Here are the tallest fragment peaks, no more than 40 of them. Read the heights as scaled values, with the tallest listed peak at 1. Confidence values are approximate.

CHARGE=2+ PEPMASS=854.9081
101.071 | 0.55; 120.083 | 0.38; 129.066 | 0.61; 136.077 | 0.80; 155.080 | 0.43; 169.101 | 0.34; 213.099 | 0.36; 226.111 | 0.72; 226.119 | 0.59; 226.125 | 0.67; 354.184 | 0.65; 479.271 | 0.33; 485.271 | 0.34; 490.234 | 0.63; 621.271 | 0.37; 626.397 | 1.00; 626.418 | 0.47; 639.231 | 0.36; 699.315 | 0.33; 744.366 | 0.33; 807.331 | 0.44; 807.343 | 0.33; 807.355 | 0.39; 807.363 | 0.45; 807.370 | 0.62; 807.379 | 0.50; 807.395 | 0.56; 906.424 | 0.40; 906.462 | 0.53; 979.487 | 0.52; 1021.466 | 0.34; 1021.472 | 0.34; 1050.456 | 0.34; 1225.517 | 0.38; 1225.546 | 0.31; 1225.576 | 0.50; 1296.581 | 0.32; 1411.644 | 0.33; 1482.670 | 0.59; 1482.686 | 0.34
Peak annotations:
120.083,Imm-F
490.234,y5
621.271,y6
807.355,y7
906.424,y8
1021.466,y9
1225.546,y11
1296.581,y12
1411.644,y13
1482.670,y14
ID: ILADAGFDVWMGNSRG, probability 90%
Mods: none
Monoisotopic mass: 1707.8039 Da
Error: -1.3 ppm
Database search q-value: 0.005
Observed mass: 1707.802 Da

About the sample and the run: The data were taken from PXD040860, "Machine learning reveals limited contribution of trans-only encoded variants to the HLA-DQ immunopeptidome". Species of origin: Homo sapiens. Digestion: none; peptides measured without protease treatment. Spectra from TripleTOF 5600.